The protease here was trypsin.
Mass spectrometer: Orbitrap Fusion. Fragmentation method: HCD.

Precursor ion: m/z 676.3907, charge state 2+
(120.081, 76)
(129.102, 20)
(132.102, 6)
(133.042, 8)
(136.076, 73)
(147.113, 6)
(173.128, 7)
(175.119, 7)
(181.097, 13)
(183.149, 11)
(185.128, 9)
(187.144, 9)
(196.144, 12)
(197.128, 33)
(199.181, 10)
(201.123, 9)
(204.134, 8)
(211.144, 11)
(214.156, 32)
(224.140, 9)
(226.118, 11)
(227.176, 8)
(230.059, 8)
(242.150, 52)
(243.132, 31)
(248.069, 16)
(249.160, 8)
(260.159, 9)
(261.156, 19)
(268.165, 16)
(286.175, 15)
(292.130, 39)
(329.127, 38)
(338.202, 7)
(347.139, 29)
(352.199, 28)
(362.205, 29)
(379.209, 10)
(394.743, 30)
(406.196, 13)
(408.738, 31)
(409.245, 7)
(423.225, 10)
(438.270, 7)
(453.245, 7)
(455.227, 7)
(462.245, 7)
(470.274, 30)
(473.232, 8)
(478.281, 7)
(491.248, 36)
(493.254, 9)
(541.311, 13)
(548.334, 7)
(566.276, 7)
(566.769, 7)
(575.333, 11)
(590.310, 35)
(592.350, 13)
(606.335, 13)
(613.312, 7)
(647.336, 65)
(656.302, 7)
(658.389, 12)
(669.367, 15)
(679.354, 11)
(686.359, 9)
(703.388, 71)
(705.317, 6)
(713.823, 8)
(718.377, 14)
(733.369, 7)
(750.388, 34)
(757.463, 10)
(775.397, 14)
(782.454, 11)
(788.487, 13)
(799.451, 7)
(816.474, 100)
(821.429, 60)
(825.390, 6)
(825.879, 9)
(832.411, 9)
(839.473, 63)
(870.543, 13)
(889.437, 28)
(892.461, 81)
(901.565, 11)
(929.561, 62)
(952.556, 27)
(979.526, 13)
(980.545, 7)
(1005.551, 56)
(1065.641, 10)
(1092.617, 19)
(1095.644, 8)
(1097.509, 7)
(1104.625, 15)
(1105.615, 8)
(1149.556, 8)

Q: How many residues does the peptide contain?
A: 11 residues long.

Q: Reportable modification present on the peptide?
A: Negative.

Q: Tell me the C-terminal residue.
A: Leucine or isoleucine, written L/I.

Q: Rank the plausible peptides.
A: LPINHQIIYQL
ID confidence: very strong, 99%

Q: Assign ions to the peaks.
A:
132.10 → y1
136.08 → imm. Y
183.15 → a2
211.14 → b2
242.15 → y2-H2O
243.13 → y2-NH3
260.16 → y2
352.20 → b6^2
379.21 → internal HQI
406.20 → y3-NH3
408.74 → b7^2
423.23 → y3
438.27 → b4
462.25 → internal PINH
493.25 → internal INHQ
575.33 → b5
686.36 → b6-NH3
703.39 → b6
799.45 → b7-NH3
816.47 → b7
901.57 → a8
929.56 → b8
1092.62 → b9

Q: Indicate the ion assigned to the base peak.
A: At m/z 816.474 the ion is b7, which denotes the first 7 residues (LPINHQI), charge 1+.